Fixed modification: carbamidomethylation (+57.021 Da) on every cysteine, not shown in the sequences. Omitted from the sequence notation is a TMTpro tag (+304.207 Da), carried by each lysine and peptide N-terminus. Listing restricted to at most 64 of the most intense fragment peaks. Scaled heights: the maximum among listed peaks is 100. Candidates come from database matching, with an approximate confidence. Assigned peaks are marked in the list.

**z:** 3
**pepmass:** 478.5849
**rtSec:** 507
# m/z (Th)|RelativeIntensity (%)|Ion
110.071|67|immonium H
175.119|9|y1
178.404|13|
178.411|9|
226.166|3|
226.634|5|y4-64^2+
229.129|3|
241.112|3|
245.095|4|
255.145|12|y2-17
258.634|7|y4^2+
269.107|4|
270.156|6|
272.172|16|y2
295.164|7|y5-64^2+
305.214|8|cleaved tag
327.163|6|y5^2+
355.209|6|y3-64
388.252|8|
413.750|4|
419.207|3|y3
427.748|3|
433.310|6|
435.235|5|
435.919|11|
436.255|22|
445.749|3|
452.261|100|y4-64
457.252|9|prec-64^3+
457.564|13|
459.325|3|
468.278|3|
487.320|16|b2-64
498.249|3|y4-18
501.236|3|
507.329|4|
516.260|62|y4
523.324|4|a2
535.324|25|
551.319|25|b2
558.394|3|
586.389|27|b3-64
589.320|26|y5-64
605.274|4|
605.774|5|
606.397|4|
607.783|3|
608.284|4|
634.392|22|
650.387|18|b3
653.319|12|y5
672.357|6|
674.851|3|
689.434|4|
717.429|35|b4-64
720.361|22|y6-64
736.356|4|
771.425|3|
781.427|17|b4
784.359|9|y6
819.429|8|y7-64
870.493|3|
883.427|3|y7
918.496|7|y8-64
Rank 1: M(+15.99)VVMHPM(+15.99)PR
Est. probability: 80%
Alternatives: MVVM(+15.99)HPM(+15.99)PR, 15%
Too few site-determining ions to place the modification firmly.
Protein match: Multifunctional protein CAD (CAD, P27708)
Protein positions: 2179-2187
Protein's organism: Homo sapiens

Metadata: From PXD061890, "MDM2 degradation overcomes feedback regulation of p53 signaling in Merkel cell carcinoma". Sampled organism(s): Homo sapiens. Protein digestion was performed with trypsin. Instrument = Orbitrap Fusion Lumos; fragmentation = HCD.